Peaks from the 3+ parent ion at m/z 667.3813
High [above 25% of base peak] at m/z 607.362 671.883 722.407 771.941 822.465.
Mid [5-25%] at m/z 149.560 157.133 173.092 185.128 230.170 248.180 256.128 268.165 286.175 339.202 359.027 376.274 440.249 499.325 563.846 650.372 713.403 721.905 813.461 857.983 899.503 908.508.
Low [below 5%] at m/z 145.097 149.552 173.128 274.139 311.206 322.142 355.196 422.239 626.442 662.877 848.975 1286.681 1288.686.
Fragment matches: {"145.10": "internal TA-CO", "157.13": "a2", "173.09": "internal TA", "185.13": "b2", "230.17": "whole tag", "256.13": "internal TAT-H2O", "268.17": "b3-H2O", "274.14": "internal TAT", "286.18": "b3", "339.20": "b4-H2O", "376.27": "y1", "440.25": "b5-H2O", "499.33": "y4++", "563.85": "y5++", "607.36": "y6++", "662.88": "y7-H2O++", "671.88": "y7++", "713.40": "y8-H2O++", "722.41": "y8++", "771.94": "y9++", "813.46": "y10-H2O++", "822.47": "y10++", "848.98": "y11-H2O++", "857.98": "y11++", "899.50": "y12-H2O++", "908.51": "y12++"}
Top candidate: ALTATVTESETYK[TMT6plex]K[TMT6plex] [0.99]
Elemental formula: C83[13C]8H152N18[15N]2O29 | Monoisotopic mass: 1999.1243 Da | Precursor mass error: -1.1 ppm | Share of listed intensity explained: 86% | Species: Chaetomium thermophilum | Precursor neutral mass: 1999.122 Da | Residues the ladder does not order: A1-L2, T11-K13

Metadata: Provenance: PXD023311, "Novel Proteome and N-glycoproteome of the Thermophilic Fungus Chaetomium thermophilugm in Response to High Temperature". The origin of the sample is Thermochaetoides thermophila. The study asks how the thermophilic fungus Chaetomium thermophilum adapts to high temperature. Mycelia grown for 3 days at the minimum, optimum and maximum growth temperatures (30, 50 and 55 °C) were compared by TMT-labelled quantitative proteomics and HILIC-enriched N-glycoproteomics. Conditions of this sample: strain: CGMCC 3.17990; material: mycelium; medium: CCM medium; time: 3 days growth; temperature: 30, 50 and 55 °C mixed in one TMT set; fraction: 14. Digested with trypsin. Peptides were fragmented with HCD and the spectra were recorded on Q Exactive Plus.